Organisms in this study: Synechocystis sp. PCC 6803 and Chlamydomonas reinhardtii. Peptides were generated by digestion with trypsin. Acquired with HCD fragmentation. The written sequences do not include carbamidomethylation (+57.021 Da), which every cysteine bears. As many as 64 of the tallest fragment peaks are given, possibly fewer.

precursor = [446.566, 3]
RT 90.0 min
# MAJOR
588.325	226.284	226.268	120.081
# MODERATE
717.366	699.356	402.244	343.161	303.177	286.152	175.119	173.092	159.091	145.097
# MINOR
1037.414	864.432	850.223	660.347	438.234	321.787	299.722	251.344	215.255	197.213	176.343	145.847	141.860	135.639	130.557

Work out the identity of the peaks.
175.119 [y1] | 303.177 [y2] | 402.244 [y3] | 588.325 [y4] | 717.366 [y5] | 864.432 [y6] | 173.092 [b2] | 286.152 [y2-NH3] | 699.356 [y5-H2O] | 343.161 [b4-H2O] | 145.097 [a2] | 120.081 [imm. F] | 159.091 [imm. W]

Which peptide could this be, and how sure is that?
1. TASTLFEWVQR [almost certain]